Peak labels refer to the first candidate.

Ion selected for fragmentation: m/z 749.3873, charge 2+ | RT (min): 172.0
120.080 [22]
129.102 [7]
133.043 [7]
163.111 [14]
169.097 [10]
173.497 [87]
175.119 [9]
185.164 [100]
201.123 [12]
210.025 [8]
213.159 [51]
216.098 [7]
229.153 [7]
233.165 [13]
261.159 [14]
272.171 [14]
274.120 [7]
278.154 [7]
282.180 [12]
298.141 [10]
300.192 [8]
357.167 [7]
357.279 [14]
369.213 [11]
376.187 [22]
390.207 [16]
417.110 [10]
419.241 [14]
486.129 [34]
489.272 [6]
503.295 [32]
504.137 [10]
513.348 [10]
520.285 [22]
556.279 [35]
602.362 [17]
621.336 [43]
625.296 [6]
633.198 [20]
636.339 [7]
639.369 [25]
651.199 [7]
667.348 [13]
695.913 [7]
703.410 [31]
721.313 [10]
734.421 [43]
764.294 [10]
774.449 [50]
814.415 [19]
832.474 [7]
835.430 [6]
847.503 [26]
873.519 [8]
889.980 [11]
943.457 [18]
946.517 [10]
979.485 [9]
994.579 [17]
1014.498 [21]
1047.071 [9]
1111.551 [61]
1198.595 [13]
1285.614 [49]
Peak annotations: 120.080 imm. F, 129.102 y1-H2O, 185.164 a2, 213.159 b2, 278.154 y2, 282.180 b3-H2O, 298.141 int(PAE), 300.192 b3, 369.213 b4-H2O, 520.285 y4, 556.279 y9^2, 667.348 y5, 814.415 y6, 943.457 y7, 1014.498 y8, 1111.551 y9, 1285.614 y11
Shortlist:
- VLSSPAEFFELMK 0.99
Mods: none | Elemental formula: C70H108N14O20S | Calculated monoisotopic mass: 1496.7585 Da | Share of listed intensity explained: 37% | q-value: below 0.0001 | Protein's organism: Mus musculus | Measured neutral mass: 1496.760 Da | Order not fixed by the main ion series: V1-L2, E10-L11, M12-K13

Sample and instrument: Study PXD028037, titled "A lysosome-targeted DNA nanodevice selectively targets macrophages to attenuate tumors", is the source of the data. The specimen is from Mus musculus. Digestion of the proteins employed trypsin. MS/MS on Orbitrap Fusion Lumos, fragmentation by HCD.